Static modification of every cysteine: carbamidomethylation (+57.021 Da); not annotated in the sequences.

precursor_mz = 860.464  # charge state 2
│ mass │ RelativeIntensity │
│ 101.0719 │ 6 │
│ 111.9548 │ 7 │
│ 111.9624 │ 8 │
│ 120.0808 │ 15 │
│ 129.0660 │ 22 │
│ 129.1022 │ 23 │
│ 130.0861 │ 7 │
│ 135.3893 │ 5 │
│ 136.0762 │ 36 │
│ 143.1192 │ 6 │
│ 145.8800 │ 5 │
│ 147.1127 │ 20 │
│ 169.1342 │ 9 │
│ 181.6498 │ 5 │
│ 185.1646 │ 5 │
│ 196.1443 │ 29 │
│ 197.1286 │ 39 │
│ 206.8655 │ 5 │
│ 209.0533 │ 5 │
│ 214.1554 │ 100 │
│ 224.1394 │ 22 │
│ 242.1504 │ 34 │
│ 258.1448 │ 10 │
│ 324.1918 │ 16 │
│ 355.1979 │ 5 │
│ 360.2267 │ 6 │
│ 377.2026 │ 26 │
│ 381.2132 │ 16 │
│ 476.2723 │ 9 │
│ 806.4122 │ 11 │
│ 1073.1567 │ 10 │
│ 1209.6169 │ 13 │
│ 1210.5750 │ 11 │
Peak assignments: 147.1127 -> y1; 377.2026 -> y3; 476.2723 -> y4; 1209.6169 -> y10; 242.1504 -> b2; 129.1022 -> y1-H2O; 130.0861 -> y1-NH3; 258.1448 -> y2-H2O; 224.1394 -> b2-H2O; 324.1918 -> b3-NH3; 381.2132 -> b4-NH3; 101.0719 -> a1; 214.1554 -> a2; 360.2267 -> internal FIV; 120.0808 -> imm(F)
Peptide call: QIVGLTEENFIVTEK [90%]
Molecular formula: C77H126N18O26
Theoretical neutral mass: 1718.9091 Da
Intensity explained: 59%
Bond coverage: 5 of 14
Stretches of unproven order: Q1-I2, V3-L5, T6-I11, T13-E14

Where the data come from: Sample conditions: organism: Treponema pedis; material: cell pellet. Cleaved with trypsin. Tandem mass spectra were obtained on Q Exactive.